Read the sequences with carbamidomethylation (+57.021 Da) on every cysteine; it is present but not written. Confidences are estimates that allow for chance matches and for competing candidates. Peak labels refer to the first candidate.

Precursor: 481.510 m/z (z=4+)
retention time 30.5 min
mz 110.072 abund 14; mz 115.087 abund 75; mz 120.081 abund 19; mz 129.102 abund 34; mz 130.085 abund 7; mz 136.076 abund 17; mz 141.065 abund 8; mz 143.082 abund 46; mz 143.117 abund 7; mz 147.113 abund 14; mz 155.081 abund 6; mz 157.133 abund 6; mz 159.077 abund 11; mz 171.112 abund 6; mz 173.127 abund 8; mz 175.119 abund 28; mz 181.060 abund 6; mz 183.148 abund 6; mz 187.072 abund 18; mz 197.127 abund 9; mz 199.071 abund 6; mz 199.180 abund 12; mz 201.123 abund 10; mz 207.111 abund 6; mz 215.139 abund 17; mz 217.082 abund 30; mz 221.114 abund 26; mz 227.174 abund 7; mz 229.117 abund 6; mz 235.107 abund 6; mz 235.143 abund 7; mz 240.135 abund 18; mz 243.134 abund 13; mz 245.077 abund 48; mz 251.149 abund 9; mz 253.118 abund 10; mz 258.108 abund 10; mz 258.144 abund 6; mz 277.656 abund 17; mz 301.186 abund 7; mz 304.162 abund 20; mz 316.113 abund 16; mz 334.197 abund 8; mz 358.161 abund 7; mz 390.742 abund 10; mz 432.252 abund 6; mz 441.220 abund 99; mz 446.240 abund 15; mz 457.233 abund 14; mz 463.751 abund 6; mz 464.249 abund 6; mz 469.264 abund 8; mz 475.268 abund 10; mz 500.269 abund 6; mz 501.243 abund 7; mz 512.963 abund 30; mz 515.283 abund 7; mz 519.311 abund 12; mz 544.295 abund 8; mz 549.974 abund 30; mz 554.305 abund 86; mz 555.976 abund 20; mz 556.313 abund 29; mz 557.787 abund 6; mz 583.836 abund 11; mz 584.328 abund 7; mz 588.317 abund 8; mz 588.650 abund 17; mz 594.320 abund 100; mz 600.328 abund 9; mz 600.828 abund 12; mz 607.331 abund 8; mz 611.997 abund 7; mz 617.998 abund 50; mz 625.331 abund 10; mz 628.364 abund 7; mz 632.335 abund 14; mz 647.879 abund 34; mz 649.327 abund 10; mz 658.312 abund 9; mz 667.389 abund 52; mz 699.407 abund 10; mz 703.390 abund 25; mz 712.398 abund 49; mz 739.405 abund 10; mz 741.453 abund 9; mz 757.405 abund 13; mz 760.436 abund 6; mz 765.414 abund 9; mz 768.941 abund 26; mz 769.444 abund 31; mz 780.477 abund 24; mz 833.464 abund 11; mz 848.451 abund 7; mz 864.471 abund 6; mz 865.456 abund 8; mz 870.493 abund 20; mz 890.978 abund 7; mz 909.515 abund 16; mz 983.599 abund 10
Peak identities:
175.119 → y1
304.162 → y2
441.220 → y3
221.114 → y3++
554.305 → y4
277.656 → y4++
667.389 → y5
334.197 → y5++
780.477 → y6
390.742 → y6++
909.515 → y7
519.311 → y8++
583.836 → y9++
647.879 → y10++
432.252 → y10+++
712.398 → y11++
475.268 → y11+++
768.941 → y12++
512.963 → y12+++
833.464 → y13++
555.976 → y13+++
890.978 → y14++
594.320 → y14+++
617.998 → y15+++
463.751 → y15++++
143.082 → b2
258.108 → b3
703.390 → y11-H2O++
115.087 → a2
159.077 → int AD-CO
187.072 → int AD
199.180 → int LL-CO
215.139 → int EI-CO
217.082 → int DE-CO
227.174 → int LL
240.135 → int EK-H2O
243.134 → int EI
245.077 → int DE
251.149 → int IH
258.144 → int EK
316.113 → int ADE
358.161 → int DEI
500.269 → int EIEK
515.283 → int EKEK
110.072 → imm(H)
556.313 → y13+++ isotope
769.444 → y12++ isotope
Top candidate: AADEIEKEKELLIHER
Certainty: 99%
Other possibilities: none
Calculated mass: 1922.0109 Da; Intensity explained: 70%; Precursor neutral mass: 1922.011 Da

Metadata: Sample conditions: run type: standard. Acquired with HCD fragmentation. Material: synthetic peptides.